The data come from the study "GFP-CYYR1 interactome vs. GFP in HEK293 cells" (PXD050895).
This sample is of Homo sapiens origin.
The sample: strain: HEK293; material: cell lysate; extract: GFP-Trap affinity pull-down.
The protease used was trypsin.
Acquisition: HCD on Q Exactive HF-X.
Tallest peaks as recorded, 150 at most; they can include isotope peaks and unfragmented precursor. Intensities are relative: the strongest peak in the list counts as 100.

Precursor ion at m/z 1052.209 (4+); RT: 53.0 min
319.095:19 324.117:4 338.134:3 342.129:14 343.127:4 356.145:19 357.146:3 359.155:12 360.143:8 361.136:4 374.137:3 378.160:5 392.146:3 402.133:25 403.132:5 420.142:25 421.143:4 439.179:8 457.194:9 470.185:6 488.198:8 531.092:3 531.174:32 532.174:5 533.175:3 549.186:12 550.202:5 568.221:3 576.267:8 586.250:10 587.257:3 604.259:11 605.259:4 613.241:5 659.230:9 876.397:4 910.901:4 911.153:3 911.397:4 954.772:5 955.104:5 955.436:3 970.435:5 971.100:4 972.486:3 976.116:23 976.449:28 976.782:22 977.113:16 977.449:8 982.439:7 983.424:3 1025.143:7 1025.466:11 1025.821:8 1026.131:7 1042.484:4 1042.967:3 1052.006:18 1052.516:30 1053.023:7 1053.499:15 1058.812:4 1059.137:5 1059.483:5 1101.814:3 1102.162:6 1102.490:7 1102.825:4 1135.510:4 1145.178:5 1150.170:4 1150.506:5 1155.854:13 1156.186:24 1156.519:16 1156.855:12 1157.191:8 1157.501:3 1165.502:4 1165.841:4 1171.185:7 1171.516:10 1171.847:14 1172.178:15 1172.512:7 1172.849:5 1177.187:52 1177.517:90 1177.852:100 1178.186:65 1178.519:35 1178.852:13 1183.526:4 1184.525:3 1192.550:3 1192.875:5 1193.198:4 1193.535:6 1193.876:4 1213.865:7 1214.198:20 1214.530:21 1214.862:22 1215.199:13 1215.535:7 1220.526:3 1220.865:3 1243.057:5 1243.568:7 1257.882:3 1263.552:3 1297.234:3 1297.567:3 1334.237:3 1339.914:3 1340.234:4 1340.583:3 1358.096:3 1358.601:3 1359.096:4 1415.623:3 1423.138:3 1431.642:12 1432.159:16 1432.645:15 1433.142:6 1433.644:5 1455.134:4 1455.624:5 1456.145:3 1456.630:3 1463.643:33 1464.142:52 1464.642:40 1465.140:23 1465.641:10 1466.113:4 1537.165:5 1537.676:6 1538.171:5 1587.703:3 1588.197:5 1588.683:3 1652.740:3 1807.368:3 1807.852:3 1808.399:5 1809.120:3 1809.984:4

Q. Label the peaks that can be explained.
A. 319.095 (b2), 359.155 (internal-TEQ), 378.160 (internal-ETF), 392.146 (a3), 402.133 (b3-H2O), 403.132 (b3-H2O iso1), 420.142 (b3), 421.143 (b3 iso1), 488.198 (internal-ETEQ), 531.174 (b4-H2O), 532.174 (b4-H2O iso1), 533.175 (b4-H2O iso2), 549.186 (b4), 604.259 (internal-PEETF), 605.259 (internal-PEETF iso1), 613.241 (b5-CH4SO), 659.230 (b5-H2O), 876.397 (y14++), 976.116 (y25+++), 976.449 (y25+++ iso1), 976.782 (y25+++ iso2), 977.113 (y25+++ iso3), 1025.143 (y26+++), 1042.484 (y17++), 1058.812 (y27+++), 1101.814 (y28+++), 1135.510 (y19++), 1165.502 (y9-H2O), 1177.187 (y30+++), 1177.517 (y30+++ iso1), 1177.852 (y30+++ iso2), 1178.186 (y30+++ iso3), 1183.526 (y9), 1184.525 (y9 iso1), 1192.550 (y20++), 1243.057 (y21++), 1243.568 (y21++ iso1), 1358.096 (y23++), 1358.601 (y23++ iso1), 1359.096 (y23++ iso2), 1455.134 (y25-NH3++), 1455.624 (y25-NH3++ iso1), 1463.643 (y25++), 1464.142 (y25++ iso1), 1464.642 (y25++ iso2), 1465.140 (y25++ iso3), 1537.165 (y26++), 1537.676 (y26++ iso1), 1538.171 (y26++ iso2), 1587.703 (y27++), 1588.197 (y27++ iso1)

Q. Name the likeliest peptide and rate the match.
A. (ac)-M(ox)ETEQPEETFPNTETNGEFGKRPAEDM(ox)EEEQAFKR
Estimated confidence: 99%

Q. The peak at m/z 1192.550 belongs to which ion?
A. At m/z 1192.550: y20++, corresponding to the last 20 residues (NGEFGKRPAEDMEEEQAFKR), charge 2+.

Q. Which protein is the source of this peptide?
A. Heterogeneous nuclear ribonucleoprotein K (HNRNPK, P61978), residues 1 to 35.